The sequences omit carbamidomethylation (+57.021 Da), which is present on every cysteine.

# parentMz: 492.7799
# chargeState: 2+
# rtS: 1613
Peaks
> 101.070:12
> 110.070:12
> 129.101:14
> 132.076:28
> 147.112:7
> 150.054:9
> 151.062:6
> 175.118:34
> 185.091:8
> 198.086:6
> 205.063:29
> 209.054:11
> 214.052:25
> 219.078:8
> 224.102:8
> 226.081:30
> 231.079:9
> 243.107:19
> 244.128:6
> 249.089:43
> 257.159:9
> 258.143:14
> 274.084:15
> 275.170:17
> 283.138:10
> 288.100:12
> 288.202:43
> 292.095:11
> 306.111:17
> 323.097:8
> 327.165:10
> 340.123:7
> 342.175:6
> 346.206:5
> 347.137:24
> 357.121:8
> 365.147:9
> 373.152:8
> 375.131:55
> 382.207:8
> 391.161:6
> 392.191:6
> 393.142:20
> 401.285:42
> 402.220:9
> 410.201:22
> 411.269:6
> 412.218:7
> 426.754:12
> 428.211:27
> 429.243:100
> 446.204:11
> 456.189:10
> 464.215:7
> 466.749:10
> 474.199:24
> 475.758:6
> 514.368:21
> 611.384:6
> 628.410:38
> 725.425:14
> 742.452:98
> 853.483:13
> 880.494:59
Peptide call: NQNNLLLR
Conf.: confident, 99%
Mods: none; Chemical formula: C41H73N15O13; Intensity explained: 32%; From protein: histidine kinase (Fjoh_0229, A5FNE5); Residues: 332-339; Neutral mass: 983.545 Da; Residues whose order the peaks leave open: N1-Q2
Marked peaks: 101.070 -> immonium Q, 175.118 -> y1, 226.081 -> b2-NH3, 243.107 -> b2, 288.202 -> y2, 340.123 -> b3-NH3, 342.175 -> int(NNL), 401.285 -> y3, 514.368 -> y4, 611.384 -> y5-NH3, 628.410 -> y5, 725.425 -> y6-NH3, 742.452 -> y6, 853.483 -> y7-NH3

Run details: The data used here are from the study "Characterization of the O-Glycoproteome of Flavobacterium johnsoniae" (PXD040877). The sample derives from Flavobacterium johnsoniae UW101. Digest: trypsin. Run on Orbitrap Fusion Lumos.